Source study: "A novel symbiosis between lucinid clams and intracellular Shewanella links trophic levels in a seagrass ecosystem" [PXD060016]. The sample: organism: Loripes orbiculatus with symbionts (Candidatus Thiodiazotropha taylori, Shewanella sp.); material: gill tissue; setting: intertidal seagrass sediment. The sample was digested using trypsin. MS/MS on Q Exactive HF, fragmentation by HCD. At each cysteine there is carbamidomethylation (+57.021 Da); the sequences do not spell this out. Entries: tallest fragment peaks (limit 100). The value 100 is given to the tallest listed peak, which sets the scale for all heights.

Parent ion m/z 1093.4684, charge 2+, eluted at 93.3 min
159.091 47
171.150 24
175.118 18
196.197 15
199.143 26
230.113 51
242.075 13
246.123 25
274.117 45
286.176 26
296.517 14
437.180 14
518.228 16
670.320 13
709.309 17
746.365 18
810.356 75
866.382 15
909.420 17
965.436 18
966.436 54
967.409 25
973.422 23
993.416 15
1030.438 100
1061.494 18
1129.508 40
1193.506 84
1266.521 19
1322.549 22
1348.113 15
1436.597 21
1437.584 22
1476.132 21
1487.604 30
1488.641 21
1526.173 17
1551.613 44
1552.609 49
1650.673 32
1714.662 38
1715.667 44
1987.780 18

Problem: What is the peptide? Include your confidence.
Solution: VVSWYDNEYGYTCNM[+15.9949]LR - 99%

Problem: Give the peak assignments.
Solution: 1030.438 [y_8]; 1193.506 [y_9]; 810.356 [y_6]; 966.436 [y_8-64]; 1552.609 [y_12 M+1]; 159.091 [imm. W]; 274.117 [int. SW]; 1715.667 [y_13 M+1]; 1551.613 [y_12]; 1129.508 [y_9-64]; 1714.662 [y_13]; 1650.673 [y_13-64]; 199.143 [b_2]; 286.176 [b_3]; 246.123 [int. SW-28]; 171.150 [a_2]; 973.422 [y_7]; 1322.549 [y_10]; 1436.597 [y_11]; 965.436 [a_8]; 1987.780 [y_15]; 175.118 [y_1]; 909.420 [y_7-64]; 709.309 [y_5]; 993.416 [b_8]; 437.180 [int. SWY]